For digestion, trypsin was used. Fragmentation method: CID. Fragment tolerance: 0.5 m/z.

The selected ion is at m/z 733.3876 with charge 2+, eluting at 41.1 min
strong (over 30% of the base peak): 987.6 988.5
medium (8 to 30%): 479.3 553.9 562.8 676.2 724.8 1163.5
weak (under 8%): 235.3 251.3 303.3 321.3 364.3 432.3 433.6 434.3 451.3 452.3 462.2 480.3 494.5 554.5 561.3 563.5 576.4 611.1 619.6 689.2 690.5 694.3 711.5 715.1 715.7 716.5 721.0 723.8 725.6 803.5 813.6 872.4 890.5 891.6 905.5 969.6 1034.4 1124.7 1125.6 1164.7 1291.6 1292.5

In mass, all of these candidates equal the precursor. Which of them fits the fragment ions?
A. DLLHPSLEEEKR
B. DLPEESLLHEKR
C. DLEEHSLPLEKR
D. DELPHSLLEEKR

Choice A, DLLHPSLEEEKR. The b and y ion matches total 18 for A, 7 for B, 9 for C and 10 for D.

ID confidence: 99%
Explained peaks: 303.3: y2, 561.3: y4, 690.5: y5, 890.5: y7, 987.6: y8, 494.5: y8^2, 1124.7: y9, 562.8: y9^2, 619.6: y10^2, 676.2: y11^2, 479.3: b4, 905.5: b8, 1034.4: b9, 1163.5: b10, 1291.6: b11, 969.6: y8-H2O, 553.9: y9-H2O^2, 451.3: a4, 480.3: b4 M+1, 891.6: y7 M+1, 988.5: y8 M+1, 1125.6: y9 M+1, 1164.7: b10 M+1, 1292.5: b11 M+1